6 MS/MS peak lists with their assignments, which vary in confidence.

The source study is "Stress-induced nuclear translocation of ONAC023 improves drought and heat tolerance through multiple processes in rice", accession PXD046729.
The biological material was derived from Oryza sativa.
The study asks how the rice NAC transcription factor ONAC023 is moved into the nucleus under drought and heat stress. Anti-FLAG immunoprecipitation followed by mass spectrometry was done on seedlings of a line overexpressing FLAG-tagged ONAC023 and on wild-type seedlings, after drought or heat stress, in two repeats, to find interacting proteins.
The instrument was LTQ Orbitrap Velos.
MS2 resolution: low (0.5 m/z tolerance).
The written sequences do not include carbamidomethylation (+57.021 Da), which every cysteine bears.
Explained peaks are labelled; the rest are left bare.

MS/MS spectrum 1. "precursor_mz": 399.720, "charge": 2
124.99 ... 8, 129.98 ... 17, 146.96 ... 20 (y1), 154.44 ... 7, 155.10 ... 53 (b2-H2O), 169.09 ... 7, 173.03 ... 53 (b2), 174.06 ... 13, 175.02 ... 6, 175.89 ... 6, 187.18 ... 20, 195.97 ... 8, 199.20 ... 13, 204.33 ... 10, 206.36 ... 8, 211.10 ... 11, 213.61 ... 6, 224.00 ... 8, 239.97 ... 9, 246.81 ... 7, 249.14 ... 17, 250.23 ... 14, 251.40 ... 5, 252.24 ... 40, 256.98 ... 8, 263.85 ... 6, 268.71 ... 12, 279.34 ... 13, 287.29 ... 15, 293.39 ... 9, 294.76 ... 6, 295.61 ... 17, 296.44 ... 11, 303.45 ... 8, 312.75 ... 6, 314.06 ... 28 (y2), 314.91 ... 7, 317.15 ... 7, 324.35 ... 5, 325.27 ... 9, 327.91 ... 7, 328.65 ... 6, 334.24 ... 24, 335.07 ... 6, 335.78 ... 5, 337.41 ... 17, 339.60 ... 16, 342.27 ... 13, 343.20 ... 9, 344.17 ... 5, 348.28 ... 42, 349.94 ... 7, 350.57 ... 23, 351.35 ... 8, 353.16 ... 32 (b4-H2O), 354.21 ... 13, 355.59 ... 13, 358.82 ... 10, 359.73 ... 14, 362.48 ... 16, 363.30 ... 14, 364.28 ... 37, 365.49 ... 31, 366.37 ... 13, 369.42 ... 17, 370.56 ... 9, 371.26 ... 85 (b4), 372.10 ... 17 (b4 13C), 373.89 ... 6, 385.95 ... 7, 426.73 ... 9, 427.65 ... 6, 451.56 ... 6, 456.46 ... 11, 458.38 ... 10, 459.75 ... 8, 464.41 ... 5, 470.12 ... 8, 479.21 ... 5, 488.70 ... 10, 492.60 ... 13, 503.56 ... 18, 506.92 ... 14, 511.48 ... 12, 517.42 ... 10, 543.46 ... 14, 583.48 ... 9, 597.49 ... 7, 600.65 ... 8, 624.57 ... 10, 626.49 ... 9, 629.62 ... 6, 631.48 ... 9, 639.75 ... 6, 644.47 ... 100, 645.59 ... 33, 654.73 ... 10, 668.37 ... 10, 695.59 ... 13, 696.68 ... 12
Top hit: TAVVLS[Phospho]K via the M+1 peak
Assignment confidence: 0.98
Modified residues: phosphorylation on S6 | Elemental formula: C32H61N8O13P | Cleavages seen: 4 of 6 | Residues the ladder does not order: T1-A2

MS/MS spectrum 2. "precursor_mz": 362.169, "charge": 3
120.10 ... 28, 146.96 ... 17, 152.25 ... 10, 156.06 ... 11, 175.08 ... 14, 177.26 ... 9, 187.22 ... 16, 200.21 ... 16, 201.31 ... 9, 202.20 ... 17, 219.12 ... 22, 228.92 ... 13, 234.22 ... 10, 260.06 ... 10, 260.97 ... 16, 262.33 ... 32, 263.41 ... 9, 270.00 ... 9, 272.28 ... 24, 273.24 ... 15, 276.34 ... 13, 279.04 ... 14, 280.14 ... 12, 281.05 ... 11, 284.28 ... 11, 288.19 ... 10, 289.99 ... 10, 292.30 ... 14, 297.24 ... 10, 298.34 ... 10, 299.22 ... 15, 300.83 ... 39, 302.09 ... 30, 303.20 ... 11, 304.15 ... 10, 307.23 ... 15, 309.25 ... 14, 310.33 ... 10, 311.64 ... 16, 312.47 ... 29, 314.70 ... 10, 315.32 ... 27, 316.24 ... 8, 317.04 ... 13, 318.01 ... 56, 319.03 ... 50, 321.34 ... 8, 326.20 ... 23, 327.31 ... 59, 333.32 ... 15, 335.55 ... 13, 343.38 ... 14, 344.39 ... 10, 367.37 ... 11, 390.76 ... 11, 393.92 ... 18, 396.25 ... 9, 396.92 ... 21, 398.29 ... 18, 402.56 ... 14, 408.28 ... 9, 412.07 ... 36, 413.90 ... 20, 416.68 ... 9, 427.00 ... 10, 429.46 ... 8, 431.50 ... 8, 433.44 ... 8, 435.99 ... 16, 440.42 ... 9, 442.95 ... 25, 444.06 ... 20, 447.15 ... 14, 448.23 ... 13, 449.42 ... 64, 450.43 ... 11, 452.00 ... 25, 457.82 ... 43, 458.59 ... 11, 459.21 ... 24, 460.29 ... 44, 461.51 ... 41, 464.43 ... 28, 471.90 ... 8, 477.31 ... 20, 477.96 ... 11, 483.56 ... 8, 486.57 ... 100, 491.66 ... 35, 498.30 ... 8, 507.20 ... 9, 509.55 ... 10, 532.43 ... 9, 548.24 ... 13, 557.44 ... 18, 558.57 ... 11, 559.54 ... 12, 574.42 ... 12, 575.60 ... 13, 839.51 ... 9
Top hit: unidentified

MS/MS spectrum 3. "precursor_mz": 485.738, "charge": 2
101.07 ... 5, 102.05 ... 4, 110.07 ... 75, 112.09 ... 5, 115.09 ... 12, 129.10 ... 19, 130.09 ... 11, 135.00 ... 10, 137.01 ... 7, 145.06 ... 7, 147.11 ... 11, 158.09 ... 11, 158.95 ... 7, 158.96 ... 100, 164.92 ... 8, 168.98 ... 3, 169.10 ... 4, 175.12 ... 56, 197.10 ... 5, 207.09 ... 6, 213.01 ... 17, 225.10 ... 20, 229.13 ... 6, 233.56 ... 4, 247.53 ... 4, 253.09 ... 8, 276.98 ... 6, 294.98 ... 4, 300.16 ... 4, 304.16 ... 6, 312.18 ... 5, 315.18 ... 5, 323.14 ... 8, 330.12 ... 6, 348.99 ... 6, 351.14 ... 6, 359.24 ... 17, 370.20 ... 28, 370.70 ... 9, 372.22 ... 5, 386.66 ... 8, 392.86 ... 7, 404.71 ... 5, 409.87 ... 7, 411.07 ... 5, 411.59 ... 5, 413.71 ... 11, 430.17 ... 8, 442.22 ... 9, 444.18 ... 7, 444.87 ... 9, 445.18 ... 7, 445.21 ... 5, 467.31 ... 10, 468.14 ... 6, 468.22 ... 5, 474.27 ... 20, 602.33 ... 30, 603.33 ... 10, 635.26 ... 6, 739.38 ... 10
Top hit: no reliable match

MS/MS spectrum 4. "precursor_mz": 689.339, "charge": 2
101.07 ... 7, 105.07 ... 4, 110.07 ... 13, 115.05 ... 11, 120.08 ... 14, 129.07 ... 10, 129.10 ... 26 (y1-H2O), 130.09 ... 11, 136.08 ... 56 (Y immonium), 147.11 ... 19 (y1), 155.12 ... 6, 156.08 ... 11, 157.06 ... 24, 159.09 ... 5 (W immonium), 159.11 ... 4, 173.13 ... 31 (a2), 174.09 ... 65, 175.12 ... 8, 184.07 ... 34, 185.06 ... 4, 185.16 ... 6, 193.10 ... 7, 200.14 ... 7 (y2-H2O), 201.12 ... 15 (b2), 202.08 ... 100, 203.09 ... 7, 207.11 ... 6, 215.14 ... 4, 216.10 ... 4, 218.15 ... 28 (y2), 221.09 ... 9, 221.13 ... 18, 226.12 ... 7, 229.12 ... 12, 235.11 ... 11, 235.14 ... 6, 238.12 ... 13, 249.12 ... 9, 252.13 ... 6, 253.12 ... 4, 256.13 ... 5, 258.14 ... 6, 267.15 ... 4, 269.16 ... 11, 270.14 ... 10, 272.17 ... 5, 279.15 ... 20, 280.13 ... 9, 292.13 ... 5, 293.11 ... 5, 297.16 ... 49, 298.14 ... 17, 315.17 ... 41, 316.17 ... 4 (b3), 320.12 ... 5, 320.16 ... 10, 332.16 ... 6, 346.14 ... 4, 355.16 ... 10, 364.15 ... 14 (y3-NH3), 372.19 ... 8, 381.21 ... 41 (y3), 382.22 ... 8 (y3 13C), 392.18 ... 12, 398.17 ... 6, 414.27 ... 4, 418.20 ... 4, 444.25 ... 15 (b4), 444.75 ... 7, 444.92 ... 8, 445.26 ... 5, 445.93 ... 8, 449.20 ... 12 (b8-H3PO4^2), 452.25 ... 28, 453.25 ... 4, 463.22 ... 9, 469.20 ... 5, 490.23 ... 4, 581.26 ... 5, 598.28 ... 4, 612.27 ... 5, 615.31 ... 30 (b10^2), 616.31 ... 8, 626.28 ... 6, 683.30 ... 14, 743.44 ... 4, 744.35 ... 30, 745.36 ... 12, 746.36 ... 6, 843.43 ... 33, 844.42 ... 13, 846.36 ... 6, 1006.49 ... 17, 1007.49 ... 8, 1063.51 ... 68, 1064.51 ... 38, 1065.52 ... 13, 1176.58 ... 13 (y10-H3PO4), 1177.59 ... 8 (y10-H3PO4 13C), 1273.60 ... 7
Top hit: TVDKT[Phospho]LAWYAK via the M+2 peak
Assignment confidence: 0.98
Modified residues: phosphorylation on T5 | Elemental formula: C61H95N14O20P | Cleavages seen: 6 of 10 | Residues the ladder does not order: T1-V2, T5-W8

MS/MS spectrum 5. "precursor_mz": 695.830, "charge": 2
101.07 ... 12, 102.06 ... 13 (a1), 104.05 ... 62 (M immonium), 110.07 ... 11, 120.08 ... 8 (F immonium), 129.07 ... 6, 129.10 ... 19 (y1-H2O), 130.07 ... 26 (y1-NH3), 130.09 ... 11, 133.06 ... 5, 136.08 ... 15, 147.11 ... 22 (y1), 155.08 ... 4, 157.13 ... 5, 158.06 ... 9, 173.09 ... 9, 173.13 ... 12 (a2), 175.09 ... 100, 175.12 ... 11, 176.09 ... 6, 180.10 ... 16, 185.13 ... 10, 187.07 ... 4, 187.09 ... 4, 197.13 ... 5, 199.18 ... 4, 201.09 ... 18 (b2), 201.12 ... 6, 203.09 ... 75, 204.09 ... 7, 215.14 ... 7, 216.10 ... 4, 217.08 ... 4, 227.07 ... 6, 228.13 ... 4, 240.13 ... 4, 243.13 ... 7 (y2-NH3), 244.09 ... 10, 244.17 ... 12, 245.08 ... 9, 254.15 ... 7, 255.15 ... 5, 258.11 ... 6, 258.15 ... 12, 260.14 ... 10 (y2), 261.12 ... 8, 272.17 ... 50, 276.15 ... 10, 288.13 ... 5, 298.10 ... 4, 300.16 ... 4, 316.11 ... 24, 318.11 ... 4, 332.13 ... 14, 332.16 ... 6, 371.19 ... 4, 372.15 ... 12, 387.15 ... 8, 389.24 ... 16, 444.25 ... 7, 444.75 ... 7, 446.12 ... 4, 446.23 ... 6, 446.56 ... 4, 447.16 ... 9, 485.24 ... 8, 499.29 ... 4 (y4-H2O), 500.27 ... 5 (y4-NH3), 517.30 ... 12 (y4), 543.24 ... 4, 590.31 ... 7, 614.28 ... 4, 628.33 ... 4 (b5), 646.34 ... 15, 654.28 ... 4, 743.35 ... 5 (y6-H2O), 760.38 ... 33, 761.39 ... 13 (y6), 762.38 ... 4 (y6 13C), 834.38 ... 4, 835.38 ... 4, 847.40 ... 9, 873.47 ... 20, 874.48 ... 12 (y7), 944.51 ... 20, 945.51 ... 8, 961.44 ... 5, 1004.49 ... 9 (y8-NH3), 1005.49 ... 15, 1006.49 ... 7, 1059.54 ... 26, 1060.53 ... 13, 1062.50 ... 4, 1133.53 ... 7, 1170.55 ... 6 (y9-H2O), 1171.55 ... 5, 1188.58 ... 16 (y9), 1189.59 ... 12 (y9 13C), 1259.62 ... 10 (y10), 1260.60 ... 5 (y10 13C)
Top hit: EAS[Phospho]FLLMCPLK via the M+2 peak
Assignment confidence: 0.99
Modified residues: phosphorylation on S3 | Elemental formula: C59H98N13O19PS2 | Cleavages seen: 7 of 10 | Residues the ladder does not order: S3-F4, L6-M7, C8-P9

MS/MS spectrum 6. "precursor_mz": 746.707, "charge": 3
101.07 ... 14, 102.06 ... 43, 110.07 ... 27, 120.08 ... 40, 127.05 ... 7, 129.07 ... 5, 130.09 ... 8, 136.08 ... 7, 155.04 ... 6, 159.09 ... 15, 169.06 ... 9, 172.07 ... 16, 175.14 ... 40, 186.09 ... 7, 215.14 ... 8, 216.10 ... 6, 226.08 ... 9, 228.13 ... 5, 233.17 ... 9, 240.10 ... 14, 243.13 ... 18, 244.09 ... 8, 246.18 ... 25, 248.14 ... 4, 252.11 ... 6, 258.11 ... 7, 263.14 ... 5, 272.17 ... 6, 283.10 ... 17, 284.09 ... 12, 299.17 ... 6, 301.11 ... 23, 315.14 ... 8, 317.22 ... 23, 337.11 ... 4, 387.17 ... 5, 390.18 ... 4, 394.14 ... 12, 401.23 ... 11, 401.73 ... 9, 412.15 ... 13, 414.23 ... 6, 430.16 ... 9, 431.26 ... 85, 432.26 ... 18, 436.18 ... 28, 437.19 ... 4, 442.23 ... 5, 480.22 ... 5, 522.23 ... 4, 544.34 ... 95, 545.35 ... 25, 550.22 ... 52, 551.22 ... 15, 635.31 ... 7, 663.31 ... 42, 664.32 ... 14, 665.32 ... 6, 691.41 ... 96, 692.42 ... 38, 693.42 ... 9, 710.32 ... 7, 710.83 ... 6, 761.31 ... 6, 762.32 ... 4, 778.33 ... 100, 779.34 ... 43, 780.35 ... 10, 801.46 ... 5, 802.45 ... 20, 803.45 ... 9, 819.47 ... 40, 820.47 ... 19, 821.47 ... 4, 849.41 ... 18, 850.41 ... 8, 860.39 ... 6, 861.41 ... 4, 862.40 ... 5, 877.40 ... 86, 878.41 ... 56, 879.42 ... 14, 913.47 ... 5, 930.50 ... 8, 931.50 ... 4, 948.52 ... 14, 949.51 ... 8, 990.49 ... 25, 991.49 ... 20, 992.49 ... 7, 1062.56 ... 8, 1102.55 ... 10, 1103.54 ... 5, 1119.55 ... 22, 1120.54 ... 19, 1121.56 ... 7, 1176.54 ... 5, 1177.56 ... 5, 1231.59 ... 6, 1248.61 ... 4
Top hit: no peptide assigned